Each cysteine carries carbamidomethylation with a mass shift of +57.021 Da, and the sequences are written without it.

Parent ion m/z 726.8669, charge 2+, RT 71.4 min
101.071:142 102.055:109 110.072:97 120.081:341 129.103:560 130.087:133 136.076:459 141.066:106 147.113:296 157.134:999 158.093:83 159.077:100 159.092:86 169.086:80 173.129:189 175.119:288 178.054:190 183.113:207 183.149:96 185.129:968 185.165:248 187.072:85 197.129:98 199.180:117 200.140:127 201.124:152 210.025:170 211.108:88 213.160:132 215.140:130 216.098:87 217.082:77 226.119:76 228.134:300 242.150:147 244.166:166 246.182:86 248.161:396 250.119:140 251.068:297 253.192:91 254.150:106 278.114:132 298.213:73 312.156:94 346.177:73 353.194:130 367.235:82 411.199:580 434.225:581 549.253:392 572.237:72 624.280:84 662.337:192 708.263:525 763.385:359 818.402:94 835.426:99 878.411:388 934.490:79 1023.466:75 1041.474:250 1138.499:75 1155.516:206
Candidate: ALLNYDTLDGETK
Probability: 99%
Modified residues: none
Elemental formula: C63H101N15O24
Calculated mass: 1451.7144 Da
Error: +3.3 ppm
Backbone bonds with an ion: 10 of 12
Observed mass: 1451.719 Da
Residues whose order the peaks leave open: A1-L2, G10-E11
Peaks accounted for: 157.134: a2+, 185.129: b2+, 434.225: y4+, 129.103: y1-H2O+, 136.076: immonium Y, 248.161: y2+, 549.253: y5+, 878.411: y8+, 763.385: y7+, 228.134: internal LN, 147.113: y1+, 1041.474: y9+, 1155.516: y10+, 662.337: y6+, 250.119: internal NY-CO, 130.087: y1-NH3+, 278.114: internal NY, 215.140: internal TL, 200.140: internal LN-CO, 102.055: immonium E, 159.077: internal GE-CO, 197.129: internal TL-H2O, 187.072: internal GE, 217.082: internal DT, 1023.466: y9-H2O+, 1138.499: y10-NH3+, 298.213: b3+

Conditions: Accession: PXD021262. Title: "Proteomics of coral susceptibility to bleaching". The sample: organism: Montipora capitata; material: coral tissue and skeletal matrix. The digestion used trypsin. For these measurements the instrument was Q Exactive and fragmentation was done by HCD.